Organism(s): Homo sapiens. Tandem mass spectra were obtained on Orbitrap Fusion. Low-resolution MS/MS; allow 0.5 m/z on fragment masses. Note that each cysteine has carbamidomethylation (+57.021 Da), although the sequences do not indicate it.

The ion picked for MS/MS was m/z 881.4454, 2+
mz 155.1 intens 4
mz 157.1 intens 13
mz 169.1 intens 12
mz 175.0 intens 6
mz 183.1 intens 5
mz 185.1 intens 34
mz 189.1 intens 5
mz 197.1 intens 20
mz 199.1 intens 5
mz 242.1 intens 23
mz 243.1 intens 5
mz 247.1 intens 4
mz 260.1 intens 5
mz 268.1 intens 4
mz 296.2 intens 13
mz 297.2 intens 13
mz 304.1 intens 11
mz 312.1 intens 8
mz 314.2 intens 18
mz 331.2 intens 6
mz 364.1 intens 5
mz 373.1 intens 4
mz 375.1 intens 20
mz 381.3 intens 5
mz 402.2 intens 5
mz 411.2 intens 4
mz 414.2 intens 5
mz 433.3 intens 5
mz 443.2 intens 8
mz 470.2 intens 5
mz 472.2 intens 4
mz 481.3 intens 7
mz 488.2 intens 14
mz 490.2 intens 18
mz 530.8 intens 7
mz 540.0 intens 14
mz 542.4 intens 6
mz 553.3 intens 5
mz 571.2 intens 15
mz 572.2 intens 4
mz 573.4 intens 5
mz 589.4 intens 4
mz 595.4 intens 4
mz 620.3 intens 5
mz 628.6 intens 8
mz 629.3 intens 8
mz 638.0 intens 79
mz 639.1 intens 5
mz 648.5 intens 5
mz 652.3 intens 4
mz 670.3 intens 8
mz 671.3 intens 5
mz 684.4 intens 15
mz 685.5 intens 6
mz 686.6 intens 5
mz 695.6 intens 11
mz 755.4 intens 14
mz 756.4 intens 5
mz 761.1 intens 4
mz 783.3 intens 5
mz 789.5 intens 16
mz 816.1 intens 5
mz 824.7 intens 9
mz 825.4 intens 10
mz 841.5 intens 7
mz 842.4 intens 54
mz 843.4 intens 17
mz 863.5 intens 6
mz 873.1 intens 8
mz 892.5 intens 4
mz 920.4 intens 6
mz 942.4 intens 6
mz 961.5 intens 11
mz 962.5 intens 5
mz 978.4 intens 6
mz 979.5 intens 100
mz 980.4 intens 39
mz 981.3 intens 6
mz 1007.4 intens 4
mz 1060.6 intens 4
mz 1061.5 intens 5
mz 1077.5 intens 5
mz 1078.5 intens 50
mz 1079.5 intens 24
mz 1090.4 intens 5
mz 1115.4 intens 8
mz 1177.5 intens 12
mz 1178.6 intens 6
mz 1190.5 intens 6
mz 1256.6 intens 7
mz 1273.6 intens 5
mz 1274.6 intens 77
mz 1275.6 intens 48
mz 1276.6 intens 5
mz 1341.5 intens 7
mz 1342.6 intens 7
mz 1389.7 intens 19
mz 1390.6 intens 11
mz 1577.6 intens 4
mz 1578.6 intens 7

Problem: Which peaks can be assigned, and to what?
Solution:
157.1: a2
185.1: y1 or b2
242.1: b3
296.2: y2-H2O
314.2: y2
373.1: b4
443.2: y3
470.2: b5-H2O
488.2: b5
490.2: y8 2+
540.0: y9 2+ or b11 2+
553.3: y4-H2O
571.2: y4
572.2: y4 13C
589.4: y10 2+
638.0: y11 2+
684.4: y5 or b7
695.6: y12 2+
755.4: y6
756.4: y6 13C
783.3: b8
789.5: y14 2+ or b15 2+
825.4: y7-NH3 or y15 2+
842.4: y7
843.4: y7 13C
892.5: a9
920.4: b9
961.5: y8-H2O
979.5: y8
980.4: y8 13C
1007.4: b10
1078.5: y9
1079.5: y9 13C
1177.5: y10
1178.6: y10 13C
1256.6: y11-H2O
1274.6: y11
1275.6: y11 13C
1389.7: y12
1390.6: y12 13C

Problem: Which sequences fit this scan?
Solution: IAGMDPVVHSALQEER(+10)
Match confidence: firm, 99%

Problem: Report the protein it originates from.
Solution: 4'-phosphopantetheine phosphatase (PANK4, Q9NVE7), residues 672 to 687.

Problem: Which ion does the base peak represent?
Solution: The peak at m/z 979.5 is assigned to y8, which represents the last 8 residues (HSALQEER), charge 1+.